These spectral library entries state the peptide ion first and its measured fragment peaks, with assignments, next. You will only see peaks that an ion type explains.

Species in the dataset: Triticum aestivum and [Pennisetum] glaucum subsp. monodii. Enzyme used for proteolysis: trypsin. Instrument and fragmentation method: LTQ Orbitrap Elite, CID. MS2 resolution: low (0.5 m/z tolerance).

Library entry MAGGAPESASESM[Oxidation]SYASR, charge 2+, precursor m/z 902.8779
457.22 132 a(6)
596.41 126 b(7)-H2O or y(11)++
614.45 129 b(7)
683.44 165 b(8)-H2O
709.42 624 y(13)++
754.40 273 b(9)-H2O
755.60 116 b(9)-H2O 13C
773.59 123 y(15)++
817.45 415 y(7)
818.61 142 y(7) 13C
837.29 693 y(17)++
946.57 275 y(8)
1033.53 473 y(9)
1034.60 162 y(9) 13C
1191.57 465 y(11)
1192.69 162 y(11) 13C
1417.64 999 y(13)
1418.59 367 y(13) 13C
Posterior probability: 99%

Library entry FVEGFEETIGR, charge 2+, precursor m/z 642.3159
219.08 403 a(2)
232.18 134 y(2)
247.00 391 b(2)
345.23 209 y(3)
376.24 187 b(3)
446.27 308 y(4)
519.27 181 y(9)++
552.36 184 a(5)
575.34 353 y(5)
704.42 772 y(6)
705.43 152 y(6) 13C
834.42 246 y(7)-NH3
851.55 271 y(7)
852.61 114 y(7) 13C
908.52 739 y(8)
909.44 302 y(8) 13C
1034.46 109 b(9)-H2O
1037.53 999 y(9)
1038.44 407 y(9) 13C
Posterior probability: 99%

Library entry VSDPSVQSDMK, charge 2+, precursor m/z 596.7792
187.12 53 b(2)
284.10 247 b(3)-H2O
302.07 129 b(3)
393.17 56 y(3)
446.36 688 y(8)++
480.22 224 y(4)
494.81 90 y(9)-H2O++
503.99 657 y(9)++
567.31 169 b(6)-H2O
608.43 161 y(5)
609.42 68 y(5) 13C
707.46 102 y(6)
794.40 111 y(7)
891.50 999 y(8)
892.45 362 y(8) 13C
915.50 96 b(9)
1006.53 341 y(9)
1007.65 120 y(9) 13C
1093.51 92 y(10)
1094.66 65 y(10) 13C
Posterior probability: 99%